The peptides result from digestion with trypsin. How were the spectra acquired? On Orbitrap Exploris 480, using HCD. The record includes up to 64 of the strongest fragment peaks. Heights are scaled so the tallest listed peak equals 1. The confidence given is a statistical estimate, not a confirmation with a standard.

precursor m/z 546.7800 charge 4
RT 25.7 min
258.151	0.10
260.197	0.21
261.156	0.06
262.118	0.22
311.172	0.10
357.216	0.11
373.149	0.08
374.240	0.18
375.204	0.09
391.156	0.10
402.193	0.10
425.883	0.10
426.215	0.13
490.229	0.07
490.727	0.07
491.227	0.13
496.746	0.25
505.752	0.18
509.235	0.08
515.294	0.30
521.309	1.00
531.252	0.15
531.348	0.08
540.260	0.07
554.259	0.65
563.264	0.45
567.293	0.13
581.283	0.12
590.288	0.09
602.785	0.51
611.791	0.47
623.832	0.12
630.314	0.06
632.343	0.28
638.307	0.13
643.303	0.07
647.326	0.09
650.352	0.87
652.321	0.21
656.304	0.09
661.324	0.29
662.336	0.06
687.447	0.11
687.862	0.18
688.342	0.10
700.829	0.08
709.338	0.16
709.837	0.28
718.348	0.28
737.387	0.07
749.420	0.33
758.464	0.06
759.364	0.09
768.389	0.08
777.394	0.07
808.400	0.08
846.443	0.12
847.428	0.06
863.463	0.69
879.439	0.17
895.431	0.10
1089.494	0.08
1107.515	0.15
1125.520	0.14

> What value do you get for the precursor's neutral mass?
2183.091 Da, obtained as 4 × (m/z − 1.00728).

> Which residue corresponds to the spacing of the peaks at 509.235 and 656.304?
A residue mass of 147.068, that of phenylalanine (F), matches the observed gap of 147.069.

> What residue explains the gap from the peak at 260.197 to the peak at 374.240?
The gap comes to 114.043. The residue that fits is asparagine (N), residue mass 114.043.

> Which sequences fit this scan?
{"ELEHFKEPDPVNVEFNLK": "very strong"}

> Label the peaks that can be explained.
260.197,y2
261.156,y4^2
262.118,internal FN
311.172,internal PVN
357.216,y3-NH3
374.240,y3
375.204,internal FNL
490.229,internal NVEF
491.227,b4-H2O
496.746,b8-H2O^2
505.752,b8^2
509.235,b4
521.309,y4
554.259,b9-H2O^2
563.264,b9^2
602.785,b10-H2O^2
611.791,b10^2
632.343,y5-H2O
650.352,y5
652.321,b11-H2O^2
656.304,b5
661.324,b11^2
709.338,b12-H2O^2
709.837,b12-NH3^2
718.348,b12^2
749.420,y6
759.364,b13-NH3^2
846.443,y7-NH3
863.463,y7
895.431,b7-H2O
1107.515,b9-H2O
1125.520,b9

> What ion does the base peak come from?
You are looking at y4 at m/z 521.309, which corresponds to the last 4 residues (FNLK), charge 1+.

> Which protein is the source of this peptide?
Rhs element Vgr family protein (MXAN_5573, Q1D0W1), residues 759 to 776.

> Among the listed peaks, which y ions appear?
y2, y3, y4, y5, y6 and y7.